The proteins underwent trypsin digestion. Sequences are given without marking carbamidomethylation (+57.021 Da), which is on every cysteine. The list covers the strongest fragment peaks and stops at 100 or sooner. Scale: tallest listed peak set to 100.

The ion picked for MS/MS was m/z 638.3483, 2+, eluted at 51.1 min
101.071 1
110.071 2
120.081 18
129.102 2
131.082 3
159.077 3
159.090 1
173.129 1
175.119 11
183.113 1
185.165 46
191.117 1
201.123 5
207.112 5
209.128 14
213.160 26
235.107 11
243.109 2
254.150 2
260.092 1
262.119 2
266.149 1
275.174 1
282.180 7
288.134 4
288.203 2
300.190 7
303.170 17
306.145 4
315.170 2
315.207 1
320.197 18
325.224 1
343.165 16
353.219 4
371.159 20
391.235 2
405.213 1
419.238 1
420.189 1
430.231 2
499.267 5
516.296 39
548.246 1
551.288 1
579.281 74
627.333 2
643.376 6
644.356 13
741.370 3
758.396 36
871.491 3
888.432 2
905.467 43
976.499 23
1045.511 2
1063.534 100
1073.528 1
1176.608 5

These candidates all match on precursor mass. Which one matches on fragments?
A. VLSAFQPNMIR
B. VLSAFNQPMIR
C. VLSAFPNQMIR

B, sequence VLSAFNQPMIR.

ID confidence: 0.99
Fragment matches:
y9+: 1063.534
a2+: 185.165
y7+: 905.467
y4+: 516.296
y6+: 758.396
b2+: 213.160
y8+: 976.499
immonium F: 120.081
y5+: 644.356
y1+: 175.119
b3+: 300.190
b3-H2O+: 282.180
int. LS: 201.123
y4-NH3+: 499.267
y10+: 1176.608
b4-H2O+: 353.219
int. SAF-H2O: 288.134
int. SAF: 306.145
int. SA: 159.077
int. SA-CO: 131.082
y6-NH3+: 741.370
y7-NH3+: 888.432
y9-H2O+: 1045.511
y5-NH3+: 627.333
y2+: 288.203
int. FN: 262.119
int. NQ: 243.109
y3+: 419.238
int. LS-H2O: 183.113
immonium Q: 101.071
int. SAFN: 420.189
int. LS-CO: 173.129